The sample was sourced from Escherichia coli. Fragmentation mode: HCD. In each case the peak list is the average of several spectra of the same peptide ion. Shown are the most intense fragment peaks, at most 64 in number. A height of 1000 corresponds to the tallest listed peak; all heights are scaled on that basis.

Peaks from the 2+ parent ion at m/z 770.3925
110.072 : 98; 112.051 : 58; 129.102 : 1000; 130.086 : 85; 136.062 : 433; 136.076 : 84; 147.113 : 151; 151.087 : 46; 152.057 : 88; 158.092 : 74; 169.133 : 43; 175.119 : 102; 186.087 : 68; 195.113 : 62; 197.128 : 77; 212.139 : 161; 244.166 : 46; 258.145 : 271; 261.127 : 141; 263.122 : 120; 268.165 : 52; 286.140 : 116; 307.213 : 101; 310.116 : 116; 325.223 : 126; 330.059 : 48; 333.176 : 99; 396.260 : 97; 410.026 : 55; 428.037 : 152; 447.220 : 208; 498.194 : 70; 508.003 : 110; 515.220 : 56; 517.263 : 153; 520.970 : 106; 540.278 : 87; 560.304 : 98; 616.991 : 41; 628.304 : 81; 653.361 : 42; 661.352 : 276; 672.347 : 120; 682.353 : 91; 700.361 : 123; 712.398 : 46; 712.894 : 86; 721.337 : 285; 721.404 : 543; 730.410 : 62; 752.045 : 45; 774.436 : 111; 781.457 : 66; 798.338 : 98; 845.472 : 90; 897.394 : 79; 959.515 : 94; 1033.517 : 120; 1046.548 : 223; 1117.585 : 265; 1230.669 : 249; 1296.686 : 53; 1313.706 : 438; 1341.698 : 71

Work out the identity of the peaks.
147.113 is y1+ +K; 333.176 is y3+ +GE; 447.220 is y4+ +N; 560.304 is y5+ +I; 661.352 is y6+ +T; 774.436 is y7+ +I; 845.472 is y8+ +A; 959.515 is y9+ +N; 1046.548 is y10+ +S; 1117.585 is y11+ +A; 1230.669 is y12+ +I; 310.116 is b2+ +KT[+79.9663]; 129.102 is y1-H2O+; 130.086 is y1-NH3+; 258.145 is y2-H2O+; 1313.706 is y13-H3PO4+; 212.139 is b2-H3PO4+; 325.223 is b3-H3PO4+; 396.260 is b4-H3PO4+; 781.457 is b8-H3PO4+; 721.404 is parent-H3PO4++; 158.092 is int. NA-CO; 186.087 is int. NA

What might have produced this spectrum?
1. KT[+79.9663]IASNAITINGEK, confident

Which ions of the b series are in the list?
b2.

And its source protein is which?
Tyrosine--tRNA ligase (tyrS, P0AGJ9), residues 377 to 390.